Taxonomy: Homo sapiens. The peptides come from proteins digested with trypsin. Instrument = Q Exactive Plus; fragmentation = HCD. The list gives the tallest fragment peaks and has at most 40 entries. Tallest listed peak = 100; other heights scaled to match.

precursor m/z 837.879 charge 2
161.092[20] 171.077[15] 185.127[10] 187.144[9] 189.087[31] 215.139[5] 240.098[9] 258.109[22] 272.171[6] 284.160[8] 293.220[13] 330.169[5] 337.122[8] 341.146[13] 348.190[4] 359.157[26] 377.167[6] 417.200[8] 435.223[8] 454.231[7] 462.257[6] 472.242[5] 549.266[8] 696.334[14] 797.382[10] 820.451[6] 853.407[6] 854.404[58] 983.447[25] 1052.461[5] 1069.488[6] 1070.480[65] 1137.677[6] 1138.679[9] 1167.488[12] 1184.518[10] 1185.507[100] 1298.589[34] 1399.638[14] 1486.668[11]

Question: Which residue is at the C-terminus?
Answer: That is arginine (R).

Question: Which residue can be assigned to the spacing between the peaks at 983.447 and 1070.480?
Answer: Between the peaks lies a gap of 87.033, matching serine (S), for which the residue mass is 87.032.

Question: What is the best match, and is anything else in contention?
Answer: TSSTLDSEGTFNSYR(+10) - secure

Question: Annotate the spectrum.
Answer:
1185.507,y10
1070.480,y9
854.404,y7
1298.589,y11
189.087,b2
359.157,b4-H2O
983.447,y8
258.109,b3-H2O
161.092,a2
171.077,b2-H2O
696.334,y5
1399.638,y12
1167.488,y10-H2O
1486.668,y13
797.382,y6
185.127,y1
187.144,internal-TL-CO
417.200,internal-STLD
549.266,y4
435.223,y3
377.167,b4
1052.461,y9-H2O
330.169,internal-TLD
215.139,internal-TL
472.242,b5-H2O
348.190,y2

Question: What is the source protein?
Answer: TBC1 domain family member 5 (TBC1D5, Q92609), residues 42 to 56.

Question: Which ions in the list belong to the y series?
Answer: y1, y2, y3, y4, y5, y6, y7, y8, y9, y10, y11, y12 and y13.

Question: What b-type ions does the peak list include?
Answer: b2 and b4.